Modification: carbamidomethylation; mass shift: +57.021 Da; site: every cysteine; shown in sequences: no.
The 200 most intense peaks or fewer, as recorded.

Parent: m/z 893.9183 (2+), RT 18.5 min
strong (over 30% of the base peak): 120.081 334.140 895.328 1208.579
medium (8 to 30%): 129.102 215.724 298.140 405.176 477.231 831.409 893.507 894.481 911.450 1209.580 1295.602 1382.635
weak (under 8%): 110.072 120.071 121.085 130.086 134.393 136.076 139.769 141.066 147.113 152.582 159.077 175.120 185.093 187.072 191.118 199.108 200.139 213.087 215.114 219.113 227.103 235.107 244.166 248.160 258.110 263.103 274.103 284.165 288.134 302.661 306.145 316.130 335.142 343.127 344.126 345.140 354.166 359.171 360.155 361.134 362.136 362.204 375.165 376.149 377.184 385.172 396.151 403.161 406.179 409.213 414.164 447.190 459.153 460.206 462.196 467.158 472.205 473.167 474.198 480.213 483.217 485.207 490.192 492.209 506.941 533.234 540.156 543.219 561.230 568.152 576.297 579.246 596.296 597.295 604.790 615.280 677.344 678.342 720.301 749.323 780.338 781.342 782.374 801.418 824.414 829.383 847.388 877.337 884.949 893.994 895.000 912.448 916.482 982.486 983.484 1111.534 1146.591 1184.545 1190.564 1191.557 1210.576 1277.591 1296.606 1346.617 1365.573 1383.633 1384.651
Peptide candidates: {"ADFASSPEASFTVDNTK": "good, 90%"}
PTMs: none; Formula: C77H115N19O30; Theoretical neutral mass: 1785.8057 Da; Intensity explained: 52%; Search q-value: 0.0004; Source protein: Carboxypeptidase (LOC100834205, I1HWA5); Organism: Brachypodium distachyon; Order not fixed by the main ion series: A1-D2
Fragment assignments:
147.11 y(1)
248.16 y(2)
362.20 y(3)
477.23 y(4)
576.30 y(5)
677.34 y(6)
824.41 y(7)
911.45 y(8)
982.49 y(9)
1111.53 y(10)
1208.58 y(11)
604.79 y(11)^2
1295.60 y(12)
1382.64 y(13)
187.07 b(2)
334.14 b(3)
405.18 b(4)
492.21 b(5)
579.25 b(6)
129.10 y(1)-H2O
130.09 y(1)-NH3
460.21 y(4)-NH3
1190.56 y(11)-H2O
1191.56 y(11)-NH3
1277.59 y(12)-H2O
316.13 b(3)-H2O
474.20 b(5)-H2O
561.23 b(6)-H2O
159.08 a(2)
306.15 a(3)
377.18 a(4)
185.09 int. SP
191.12 int. FA-CO
199.11 int. PE-CO
219.11 int. FA
227.10 int. PE
235.11 int. SF
263.10 int. DF
298.14 int. PEA
385.17 int. SPEA
120.08 immonium F
121.09 immonium F 13C
335.14 b(3) 13C
406.18 b(4) 13C
678.34 y(6) 13C
912.45 y(8) 13C
983.48 y(9) 13C
1209.58 y(11) 13C
1210.58 y(11) 13C2
1296.61 y(12) 13C
1383.63 y(13) 13C

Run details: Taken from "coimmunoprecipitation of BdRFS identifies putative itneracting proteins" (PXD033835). Material from Brachypodium distachyon was analysed. Sample details: material: leaf; health: healthy; extract: co-immunoprecipitation eluate, in-gel trypsin digest. The peptides result from digestion with trypsin. These are HCD spectra acquired on Q Exactive HF.